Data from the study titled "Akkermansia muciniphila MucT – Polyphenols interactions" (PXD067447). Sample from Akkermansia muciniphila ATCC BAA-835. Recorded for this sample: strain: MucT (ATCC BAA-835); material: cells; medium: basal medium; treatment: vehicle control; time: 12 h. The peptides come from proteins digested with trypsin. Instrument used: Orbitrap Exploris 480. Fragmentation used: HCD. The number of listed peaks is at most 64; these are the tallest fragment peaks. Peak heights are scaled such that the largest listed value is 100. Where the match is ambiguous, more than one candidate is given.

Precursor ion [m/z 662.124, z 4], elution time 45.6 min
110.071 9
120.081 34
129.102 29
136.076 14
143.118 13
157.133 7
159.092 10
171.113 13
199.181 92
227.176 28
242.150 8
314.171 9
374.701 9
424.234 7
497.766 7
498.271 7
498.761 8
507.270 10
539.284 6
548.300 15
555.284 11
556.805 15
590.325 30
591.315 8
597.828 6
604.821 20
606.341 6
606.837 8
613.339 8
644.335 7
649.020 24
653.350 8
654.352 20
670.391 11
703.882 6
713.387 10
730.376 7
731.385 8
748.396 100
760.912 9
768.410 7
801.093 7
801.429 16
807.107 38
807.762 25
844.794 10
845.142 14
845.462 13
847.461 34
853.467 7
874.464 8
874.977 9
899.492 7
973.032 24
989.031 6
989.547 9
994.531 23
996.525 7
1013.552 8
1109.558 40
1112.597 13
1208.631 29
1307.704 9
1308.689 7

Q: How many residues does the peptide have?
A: Number of residues: 25.

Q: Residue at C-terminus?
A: Lysine, written K.

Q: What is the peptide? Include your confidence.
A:
1) LLGNGTLTKNLNVVVDFVSASAREK, firm, 99%

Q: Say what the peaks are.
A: 748.396 [y7], 199.181 [a2], 1109.558 [y10], 807.107 [y23+++], 847.461 [y8], 120.081 [F immonium], 590.325 [y5], 129.102 [y1-H2O], 1208.631 [y11], 227.176 [b2], 994.531 [y9], 604.821 [y11++], 654.352 [y12++], 143.118 [int LG-CO], 171.113 [int LG], 555.284 [y10++], 844.794 [y24+++], 374.701 [y7++], 314.171 [int VVD], 760.912 [y14++], 1307.704 [y12], 874.464 [y16++], 498.271 [b10-NH3++], 497.766 [y9++], 424.234 [y8++], 730.376 [y7-H2O], 644.335 [y6-NH3], 539.284 [b6-NH3], 989.031 [y18++], 703.882 [y13++]

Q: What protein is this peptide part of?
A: Large ribosomal subunit protein uL15 (rplO, B2UQM8), residues 114 to 138.

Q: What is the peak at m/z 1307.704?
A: The annotation at m/z 1307.704 is y12, which stands for the last 12 residues (VVDFVSASAREK), charge 1+.